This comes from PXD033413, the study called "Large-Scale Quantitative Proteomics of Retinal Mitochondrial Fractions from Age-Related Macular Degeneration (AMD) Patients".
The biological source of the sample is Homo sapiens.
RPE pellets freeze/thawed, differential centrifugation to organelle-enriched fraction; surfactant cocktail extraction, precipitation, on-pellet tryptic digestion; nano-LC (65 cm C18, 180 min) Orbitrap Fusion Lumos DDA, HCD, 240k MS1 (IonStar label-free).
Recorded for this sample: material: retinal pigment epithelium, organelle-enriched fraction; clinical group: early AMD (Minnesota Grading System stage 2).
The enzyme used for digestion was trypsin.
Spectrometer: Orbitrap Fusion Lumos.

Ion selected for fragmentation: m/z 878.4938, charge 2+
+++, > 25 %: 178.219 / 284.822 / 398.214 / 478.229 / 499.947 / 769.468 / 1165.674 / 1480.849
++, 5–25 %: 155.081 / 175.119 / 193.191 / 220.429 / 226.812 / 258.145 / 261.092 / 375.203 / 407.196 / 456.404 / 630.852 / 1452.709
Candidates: {"RPVVLFGPIADIAMEK": 0.90}
Modifications: none
Formula: C81H134N20O21S
Monoisotopic mass: 1754.9753 Da
Share of listed intensity explained: 52%
Backbone bonds with an ion: 5 of 15
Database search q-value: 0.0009
Organism: Homo sapiens
Observed mass: 1754.973 Da
Residues the ladder does not order: R1-G7, P8-D11, E15-K16
Peak assignments: 155.08: int(GP) | 258.15: y2-H2O+ | 261.09: int(ME) | 407.20: y3+ | 478.23: y4+ | 769.47: b7+ | 1165.67: b11+ | 1480.85: b14+